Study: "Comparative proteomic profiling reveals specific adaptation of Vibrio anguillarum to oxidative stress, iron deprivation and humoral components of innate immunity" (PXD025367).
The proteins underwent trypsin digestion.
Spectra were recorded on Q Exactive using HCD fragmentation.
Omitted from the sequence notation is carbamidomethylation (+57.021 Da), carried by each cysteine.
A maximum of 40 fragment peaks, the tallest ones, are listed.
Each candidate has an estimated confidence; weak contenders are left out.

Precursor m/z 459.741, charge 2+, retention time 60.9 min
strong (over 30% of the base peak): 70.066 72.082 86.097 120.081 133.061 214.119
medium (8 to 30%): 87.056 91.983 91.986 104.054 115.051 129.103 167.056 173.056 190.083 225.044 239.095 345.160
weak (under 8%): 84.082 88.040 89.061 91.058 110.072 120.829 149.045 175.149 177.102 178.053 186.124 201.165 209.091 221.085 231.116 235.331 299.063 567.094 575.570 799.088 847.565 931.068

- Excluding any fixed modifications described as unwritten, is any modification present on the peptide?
  Yes. What should be reported: carbamylation on the N-terminus.

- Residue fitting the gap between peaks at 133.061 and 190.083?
  Gap 57.022: glycine (G), residue mass 57.021.

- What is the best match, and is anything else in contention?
  [+43.0058]-AVMVATLGN
Estimated probability: 0.90
Next best: none

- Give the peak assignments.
  133.06 = y1; 190.08 = y2; 115.05 = b1; 214.12 = b2; 345.16 = b3; 173.06 = y2-NH3; 87.06 = a1; 186.12 = a2; 231.12 = VM internal; 72.08 = immonium V; 86.10 = immonium L/I; 104.05 = immonium M